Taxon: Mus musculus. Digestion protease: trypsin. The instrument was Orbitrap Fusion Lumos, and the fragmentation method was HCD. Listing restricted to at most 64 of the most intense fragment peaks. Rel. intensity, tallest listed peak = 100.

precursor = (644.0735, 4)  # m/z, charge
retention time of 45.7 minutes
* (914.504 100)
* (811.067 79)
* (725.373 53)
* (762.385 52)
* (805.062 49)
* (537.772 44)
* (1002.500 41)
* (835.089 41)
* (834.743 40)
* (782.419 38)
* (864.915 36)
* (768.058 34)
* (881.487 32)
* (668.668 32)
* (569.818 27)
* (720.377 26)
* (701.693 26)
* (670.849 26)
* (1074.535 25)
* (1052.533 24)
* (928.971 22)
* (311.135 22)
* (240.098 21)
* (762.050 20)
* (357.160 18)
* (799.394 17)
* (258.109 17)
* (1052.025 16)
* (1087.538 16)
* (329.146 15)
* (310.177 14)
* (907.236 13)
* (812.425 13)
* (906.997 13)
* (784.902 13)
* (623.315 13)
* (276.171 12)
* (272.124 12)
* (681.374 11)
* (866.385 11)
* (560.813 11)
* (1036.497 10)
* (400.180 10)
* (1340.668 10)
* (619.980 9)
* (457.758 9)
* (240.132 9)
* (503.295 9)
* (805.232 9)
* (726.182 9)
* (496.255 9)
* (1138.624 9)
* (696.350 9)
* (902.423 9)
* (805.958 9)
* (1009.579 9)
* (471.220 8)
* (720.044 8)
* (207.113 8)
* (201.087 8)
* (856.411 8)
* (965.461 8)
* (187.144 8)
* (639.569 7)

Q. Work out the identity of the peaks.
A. 310.177 (y(2) +YK) | 496.255 (y(3) +W) | 681.374 (y(5) +GK) | 782.419 (y(6) +T) | 881.487 (y(7) +V) | 1009.579 (y(8) +K) | 1138.624 (y(9) +E) | 569.818 (y(9)^2) | 1340.668 (y(11) +SD) | 670.849 (y(11)^2) | 720.377 (y(12)^2 +V) | 784.902 (y(13)^2 +E) | 864.915 (y(14)^2 +C[Carbamidomethyl]) | 928.971 (y(15)^2 +K) | 1002.500 (y(16)^2 +F) | 668.668 (y(16)^3) | 1052.025 (y(17)^2 +V) | 701.693 (y(17)^3) | 1087.538 (y(18)^2 +A) | 725.373 (y(18)^3) | 768.058 (y(19)^3 +Q) | 811.067 (y(20)^3 +E) | 834.743 (y(21)^3 +A) | 272.124 (b(3) +AAE) | 400.180 (b(4) +Q) | 471.220 (b(5) +A) | 560.813 (y(9)-18^2) | 856.411 (y(14)-17^2) | 639.569 (precursor-18^4) | 201.087 (AE internal) | 240.098 (EQ-18 internal) | 258.109 (EQ internal) | 276.171 (FK internal) | 311.135 (AEQ-18 internal) | 329.146 (AEQ internal) | 1052.533 (y(17)^2 isotope)

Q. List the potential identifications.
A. AAEQAVFKC[Carbamidomethyl]EVSDEKVTGKWYK
Confidence: 0.99
Could also be: none

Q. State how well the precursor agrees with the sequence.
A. Computed m/z 644.0731, giving +0.7 ppm error.

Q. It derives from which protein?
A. Myosin-binding protein C, fast-type (Mybpc2, Q5XKE0), residues 447 to 468.

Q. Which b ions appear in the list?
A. b3, b4 and b5.

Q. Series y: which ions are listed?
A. y2, y3, y5, y6, y7, y8, y9, y11, y12, y13, y14, y15, y16, y17, y18, y19, y20 and y21.